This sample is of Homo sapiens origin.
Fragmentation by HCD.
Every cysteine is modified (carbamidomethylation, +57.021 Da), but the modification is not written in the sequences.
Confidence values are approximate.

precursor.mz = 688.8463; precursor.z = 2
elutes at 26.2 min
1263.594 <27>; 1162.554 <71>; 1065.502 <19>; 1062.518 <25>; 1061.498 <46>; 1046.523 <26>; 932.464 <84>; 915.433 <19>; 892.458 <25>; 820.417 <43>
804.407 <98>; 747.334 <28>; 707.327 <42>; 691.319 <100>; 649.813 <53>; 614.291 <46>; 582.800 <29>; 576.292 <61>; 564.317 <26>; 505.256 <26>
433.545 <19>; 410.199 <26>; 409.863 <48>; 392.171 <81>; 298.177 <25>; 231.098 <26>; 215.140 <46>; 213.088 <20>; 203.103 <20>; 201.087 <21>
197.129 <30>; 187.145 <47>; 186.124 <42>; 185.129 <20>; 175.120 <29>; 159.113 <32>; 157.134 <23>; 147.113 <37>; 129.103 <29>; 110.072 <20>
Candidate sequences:
#1 ITTEQLDALGCR | firm, 99%
Modified residues: only the fixed ones
Formula: C56H97N17O21S
Precursor error: +1.1 ppm
Matched intensity: 59%
Backbone bonds with an ion: 10 of 11
From protein: Queuine tRNA-ribosyltransferase catalytic subunit 1 (QTRT1, Q9BXR0)
Protein positions: 57-68
Species: Homo sapiens
Peaks accounted for:
691.319	y6
804.407	y7
932.464	y8
392.171	y3
1162.554	y10
576.292	y5
187.145	a2
215.140	b2
1061.498	y9
197.129	b2-18
175.120	y1
1263.594	y11
231.098	TE internal
505.256	y4
298.177	b3-18
157.134	AL-28 internal
185.129	AL internal
203.103	TT internal
213.088	TE-18 internal
915.433	y8-17